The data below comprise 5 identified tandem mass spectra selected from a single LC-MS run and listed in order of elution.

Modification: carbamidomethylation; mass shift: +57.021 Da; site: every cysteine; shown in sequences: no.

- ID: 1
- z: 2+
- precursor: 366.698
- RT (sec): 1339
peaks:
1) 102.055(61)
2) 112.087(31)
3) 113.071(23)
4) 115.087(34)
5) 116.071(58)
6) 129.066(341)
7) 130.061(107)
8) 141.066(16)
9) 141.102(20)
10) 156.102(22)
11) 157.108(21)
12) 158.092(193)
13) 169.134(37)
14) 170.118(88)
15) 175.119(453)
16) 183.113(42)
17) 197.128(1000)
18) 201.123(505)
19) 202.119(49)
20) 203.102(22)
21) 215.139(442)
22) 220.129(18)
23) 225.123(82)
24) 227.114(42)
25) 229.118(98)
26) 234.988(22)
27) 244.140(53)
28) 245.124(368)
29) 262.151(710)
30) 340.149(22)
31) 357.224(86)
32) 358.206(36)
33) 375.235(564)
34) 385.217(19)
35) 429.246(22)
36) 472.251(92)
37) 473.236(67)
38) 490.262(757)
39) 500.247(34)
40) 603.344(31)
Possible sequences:
  EIDISR, probability 99%
Order not fixed by the main ion series: none
Peak labels: y1 175.119, y2 262.151, y3 375.235, y4 490.262, y5 603.344, y1-H2O 157.108, y1-NH3 158.092, y2-H2O 244.140, y2-NH3 245.124, y3-H2O 357.224, y3-NH3 358.206, y4-H2O 472.251, y4-NH3 473.236, b2-H2O 225.123, b3-H2O 340.149, a1 102.055, a2 215.139, internal IS-H2O 183.113, internal IS 201.123, internal ID 229.118, imm(R-NH3) 112.087

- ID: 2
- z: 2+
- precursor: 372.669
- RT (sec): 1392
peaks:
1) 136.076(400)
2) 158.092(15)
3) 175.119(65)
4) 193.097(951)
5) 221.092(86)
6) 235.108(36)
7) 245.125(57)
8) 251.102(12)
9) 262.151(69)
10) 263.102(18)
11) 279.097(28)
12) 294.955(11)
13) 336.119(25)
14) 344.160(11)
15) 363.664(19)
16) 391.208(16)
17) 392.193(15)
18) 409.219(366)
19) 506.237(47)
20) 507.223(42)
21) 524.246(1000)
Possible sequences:
  GYDFSR, probability 99%
Order not fixed by the main ion series: none
Peak labels: y1 175.119, y2 262.151, y3 409.219, y4 524.246, y5 2+ 344.160, b2 221.092, b3 336.119, y1-NH3 158.092, y2-NH3 245.125, y3-H2O 391.208, y3-NH3 392.193, y4-H2O 506.237, y4-NH3 507.223, a2 193.097, p-H2O 2+ 363.664, internal FS 235.108, internal YD-CO 251.102, internal DF 263.102, internal YD 279.097, imm(Y) 136.076

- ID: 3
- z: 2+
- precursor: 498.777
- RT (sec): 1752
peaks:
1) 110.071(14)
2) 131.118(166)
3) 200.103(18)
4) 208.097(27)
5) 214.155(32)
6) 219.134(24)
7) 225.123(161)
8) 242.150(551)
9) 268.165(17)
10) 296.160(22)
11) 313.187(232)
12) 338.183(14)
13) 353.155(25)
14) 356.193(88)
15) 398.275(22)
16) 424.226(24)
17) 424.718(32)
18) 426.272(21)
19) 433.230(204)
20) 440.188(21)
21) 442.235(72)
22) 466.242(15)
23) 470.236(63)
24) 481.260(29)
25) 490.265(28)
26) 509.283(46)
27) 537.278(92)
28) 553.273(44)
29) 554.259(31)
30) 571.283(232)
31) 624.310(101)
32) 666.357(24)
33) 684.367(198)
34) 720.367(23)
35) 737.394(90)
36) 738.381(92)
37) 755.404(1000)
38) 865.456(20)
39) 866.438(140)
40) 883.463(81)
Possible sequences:
  IQAITNHSI, probability 99%
Order not fixed by the main ion series: none
Peak labels: y2 219.134, y3 356.193, y4 470.236, y5 571.283, y6 684.367, y7 755.404, y8 883.463, y8 2+ 442.235, b2 242.150, b3 313.187, b4 426.272, b8 865.456, b8 2+ 433.230, y3-H2O 338.183, y5-H2O 553.273, y5-NH3 554.259, y6-H2O 666.357, y7-H2O 737.394, y7-NH3 738.381, y8-NH3 866.438, b2-NH3 225.123, b3-NH3 296.160, b8-H2O 2+ 424.226, b8-NH3 2+ 424.718, a2 214.155, a4 398.275, p-NH3 2+ 490.265, internal QA 200.103, internal TNH 353.155, internal TNHS 440.188, internal ITNH 466.242, imm(H) 110.071

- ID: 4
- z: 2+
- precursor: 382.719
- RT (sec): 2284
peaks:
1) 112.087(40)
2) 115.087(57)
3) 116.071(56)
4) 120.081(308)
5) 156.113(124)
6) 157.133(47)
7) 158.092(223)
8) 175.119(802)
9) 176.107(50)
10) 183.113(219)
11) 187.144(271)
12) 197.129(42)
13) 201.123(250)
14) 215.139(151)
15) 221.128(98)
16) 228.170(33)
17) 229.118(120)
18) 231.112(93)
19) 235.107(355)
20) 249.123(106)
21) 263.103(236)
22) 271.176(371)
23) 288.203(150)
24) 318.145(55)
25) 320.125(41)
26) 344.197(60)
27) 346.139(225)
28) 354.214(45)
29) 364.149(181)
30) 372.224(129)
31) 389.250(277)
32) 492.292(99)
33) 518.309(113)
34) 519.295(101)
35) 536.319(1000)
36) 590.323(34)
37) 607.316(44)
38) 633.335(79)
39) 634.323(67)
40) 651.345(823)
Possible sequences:
  IDFTLR, probability 99%
Order not fixed by the main ion series: none
Peak labels: y1 175.119, y2 288.203, y3 389.250, y4 536.319, y5 651.345, b2 229.118, b5 590.323, y1-NH3 158.092, y2-NH3 271.176, y3-NH3 372.224, y4-H2O 518.309, y4-NH3 519.295, y5-H2O 633.335, y5-NH3 634.323, a2 201.123, internal TL-CO 187.144, internal TL-H2O 197.129, internal TL 215.139, internal FT-CO 221.128, internal FT-H2O 231.112, internal DF-CO 235.107, internal FT 249.123, internal DF 263.103, internal DFT-H2O 346.139, internal DFT 364.149, imm(R-NH3) 112.087, imm(F) 120.081

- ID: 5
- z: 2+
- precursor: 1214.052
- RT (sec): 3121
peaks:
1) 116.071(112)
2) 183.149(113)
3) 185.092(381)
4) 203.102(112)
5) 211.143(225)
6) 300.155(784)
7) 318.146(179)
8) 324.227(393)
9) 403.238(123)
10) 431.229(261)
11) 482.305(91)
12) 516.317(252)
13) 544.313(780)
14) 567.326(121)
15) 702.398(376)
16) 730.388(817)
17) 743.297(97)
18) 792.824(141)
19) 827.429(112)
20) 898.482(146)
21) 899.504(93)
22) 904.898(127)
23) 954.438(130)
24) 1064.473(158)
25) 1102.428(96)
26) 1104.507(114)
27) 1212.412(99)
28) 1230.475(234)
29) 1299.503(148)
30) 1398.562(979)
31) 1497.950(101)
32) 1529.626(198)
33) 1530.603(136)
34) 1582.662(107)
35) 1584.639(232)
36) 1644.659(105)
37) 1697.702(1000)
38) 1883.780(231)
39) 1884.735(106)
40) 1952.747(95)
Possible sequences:
  GYPLLWPAPCCSCHSELVPSP, probability 90%
Order not fixed by the main ion series: G1-P3, P7-A8, P9-V18
Peak labels: y1 116.071, y2 203.102, y3 300.155, y13 1529.626, y15 1697.702, y16 1883.780, b3 318.146, b4 431.229, b5 544.313, b6 730.388, b8 898.482, b18 2+ 1064.473, y2-H2O 185.092, y14-H2O 1582.662, a5 516.317, a6 702.398, internal PL-CO 183.149, internal PL 211.143, internal PLL 324.227

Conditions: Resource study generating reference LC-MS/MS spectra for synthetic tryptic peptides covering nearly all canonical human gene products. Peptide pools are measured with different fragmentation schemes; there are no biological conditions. Recorded for this sample: run type: standard. Spectra were acquired by HCD fragmentation. The peptides are synthetic standards.